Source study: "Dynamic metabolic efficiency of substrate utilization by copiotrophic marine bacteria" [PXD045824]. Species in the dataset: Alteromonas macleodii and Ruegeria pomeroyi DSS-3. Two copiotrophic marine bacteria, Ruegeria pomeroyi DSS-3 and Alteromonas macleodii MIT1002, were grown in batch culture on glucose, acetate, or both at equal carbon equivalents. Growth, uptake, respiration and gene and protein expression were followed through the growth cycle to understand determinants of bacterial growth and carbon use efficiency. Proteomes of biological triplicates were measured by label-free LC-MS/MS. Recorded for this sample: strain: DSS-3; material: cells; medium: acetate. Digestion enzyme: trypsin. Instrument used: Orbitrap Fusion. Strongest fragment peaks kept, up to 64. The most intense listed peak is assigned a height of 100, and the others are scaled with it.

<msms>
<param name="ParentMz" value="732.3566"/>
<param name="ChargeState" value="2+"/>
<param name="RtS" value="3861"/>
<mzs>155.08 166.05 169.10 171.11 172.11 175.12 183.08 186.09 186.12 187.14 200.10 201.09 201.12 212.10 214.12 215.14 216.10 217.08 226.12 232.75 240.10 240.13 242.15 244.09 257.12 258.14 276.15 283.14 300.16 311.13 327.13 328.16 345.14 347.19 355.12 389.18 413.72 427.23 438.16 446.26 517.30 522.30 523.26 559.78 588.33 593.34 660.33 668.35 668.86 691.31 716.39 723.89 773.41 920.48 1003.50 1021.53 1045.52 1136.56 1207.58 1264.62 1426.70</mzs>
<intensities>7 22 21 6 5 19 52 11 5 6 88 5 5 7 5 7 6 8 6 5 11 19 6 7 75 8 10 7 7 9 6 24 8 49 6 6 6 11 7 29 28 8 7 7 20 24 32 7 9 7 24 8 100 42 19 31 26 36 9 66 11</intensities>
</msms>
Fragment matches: 773.41 = y9, 200.10 = b2, 257.12 = b3, 1264.62 = y14, 183.08 = b2-NH3, 347.19 = y3, 920.48 = y10, 1136.56 = y12, 1021.53 = y11, 446.26 = y4, 517.30 = y5, 328.16 = b4, 716.39 = y8, 588.33 = y6, 240.10 = b3-NH3, 186.09 = int QG, 276.15 = y2, 311.13 = b4-NH3, 258.14 = y2-H2O, 217.08 = int DT, 345.14 = int GADT, 244.09 = int GAD, 691.31 = b7, 300.16 = a4, 559.78 = y12-H2O++, 242.15 = int AAV, 171.11 = int AV, 201.09 = int AE, 214.12 = int AAA, 172.11 = a2
Assignment: AQGADTFGGAAAVAEK
ID confidence: confident
Competing matches: none close
Calculated monoisotopic mass: 1462.7052 Da | Intensity explained: 70% | Cleavages seen: 12 of 15 | Source protein: Acetolactate synthase, large subunit, putative (SPOA0418, Q5LKG3) | Protein positions: 342-357